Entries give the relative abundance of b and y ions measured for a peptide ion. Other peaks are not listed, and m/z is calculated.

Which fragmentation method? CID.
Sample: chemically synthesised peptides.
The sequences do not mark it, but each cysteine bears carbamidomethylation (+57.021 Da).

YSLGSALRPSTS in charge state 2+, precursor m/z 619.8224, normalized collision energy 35
207.098	1% y2
251.103	5% b2
391.182	52% y4
409.722	1% y8++
421.208	4% b4
424.735	2% b8++
438.233	2% y9++
473.261	11% b9++
494.775	20% y10++
508.240	5% b5
516.777	2% b10++
538.291	3% y11++
547.283	36% y5
567.301	19% b11++
579.277	12% b6
660.367	37% y6
692.361	9% b7
731.405	25% y7
818.437	22% y8
848.462	100% b8
875.458	38% y9
945.515	1% b9
988.542	16% y10
1032.547	3% b10
1075.574	3% y11

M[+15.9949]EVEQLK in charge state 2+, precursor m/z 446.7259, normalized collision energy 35
147.113	8% y1
259.153	19% y4++
260.197	17% y2
277.085	28% b2
308.687	3% y5++
376.154	33% b3
388.255	11% y3
505.196	6% b4
517.298	67% y4
616.366	100% y5
633.255	3% b5
745.409	11% y6
746.339	14% b6

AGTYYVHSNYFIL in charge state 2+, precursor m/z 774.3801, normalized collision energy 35
245.186	5% y2
392.254	3% y3
396.687	2% b7++
496.764	2% y8++
555.318	2% y4
556.240	2% b5
578.295	4% y9++
652.291	45% b11++
655.309	2% b6
659.827	9% y10++
669.361	1% y5
708.833	100% b12++
710.351	25% y11++
738.862	6% y12++
756.393	18% y6
792.367	2% b7
893.452	3% y7
992.520	2% y8
993.442	4% b9
1155.583	3% y9
1156.506	13% b10
1303.574	27% b11
1318.647	1% y10